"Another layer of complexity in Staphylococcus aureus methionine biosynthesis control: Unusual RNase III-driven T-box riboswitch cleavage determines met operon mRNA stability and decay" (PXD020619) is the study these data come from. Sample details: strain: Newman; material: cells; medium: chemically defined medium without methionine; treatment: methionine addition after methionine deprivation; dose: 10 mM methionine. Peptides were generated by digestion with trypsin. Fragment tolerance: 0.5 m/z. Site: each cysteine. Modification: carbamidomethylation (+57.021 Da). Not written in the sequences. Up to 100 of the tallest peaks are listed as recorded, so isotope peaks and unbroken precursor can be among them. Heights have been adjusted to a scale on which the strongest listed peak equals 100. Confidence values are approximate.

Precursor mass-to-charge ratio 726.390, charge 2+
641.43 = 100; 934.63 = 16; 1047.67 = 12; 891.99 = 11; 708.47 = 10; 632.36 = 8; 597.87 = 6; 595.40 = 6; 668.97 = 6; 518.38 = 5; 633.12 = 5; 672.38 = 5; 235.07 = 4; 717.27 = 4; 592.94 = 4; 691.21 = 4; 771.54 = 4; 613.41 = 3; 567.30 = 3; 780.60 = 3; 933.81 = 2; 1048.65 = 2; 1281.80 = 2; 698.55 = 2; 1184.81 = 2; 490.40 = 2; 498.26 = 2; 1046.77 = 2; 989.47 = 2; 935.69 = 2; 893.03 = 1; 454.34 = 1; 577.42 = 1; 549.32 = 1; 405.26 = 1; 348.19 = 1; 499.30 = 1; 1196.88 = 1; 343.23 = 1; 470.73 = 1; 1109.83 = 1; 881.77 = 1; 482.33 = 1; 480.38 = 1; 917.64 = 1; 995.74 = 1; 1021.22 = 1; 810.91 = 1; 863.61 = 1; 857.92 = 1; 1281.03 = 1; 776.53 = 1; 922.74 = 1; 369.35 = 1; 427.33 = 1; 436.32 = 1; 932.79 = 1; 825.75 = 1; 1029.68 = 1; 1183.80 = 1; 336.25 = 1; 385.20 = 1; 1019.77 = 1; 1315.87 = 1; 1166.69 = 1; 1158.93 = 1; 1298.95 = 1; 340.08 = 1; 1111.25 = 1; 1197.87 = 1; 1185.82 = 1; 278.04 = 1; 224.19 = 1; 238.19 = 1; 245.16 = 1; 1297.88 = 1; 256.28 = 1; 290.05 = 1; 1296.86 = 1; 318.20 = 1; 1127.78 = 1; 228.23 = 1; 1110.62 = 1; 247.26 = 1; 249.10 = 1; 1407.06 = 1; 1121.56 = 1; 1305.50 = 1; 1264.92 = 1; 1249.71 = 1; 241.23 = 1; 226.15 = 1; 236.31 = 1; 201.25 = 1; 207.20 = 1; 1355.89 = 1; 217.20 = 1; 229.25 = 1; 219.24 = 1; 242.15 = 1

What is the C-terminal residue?
K = lysine.

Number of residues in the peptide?
13 residues.

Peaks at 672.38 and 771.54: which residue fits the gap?
The observed gap, 99.16, agrees with the residue mass of valine (V), 99.07.

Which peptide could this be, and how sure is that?
#1 GIPHLYVTNNSTK[Label:13C(6)15N(2)] - confident

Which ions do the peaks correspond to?
b5 518.38, y10++ 592.94, y11-H2O++ 632.36, y11++ 641.43, y6 672.38, y7 771.54, b7 780.60, y8 934.63, y8 isotope 935.69, y9 1047.67, y9 isotope 1048.65, y11 1281.80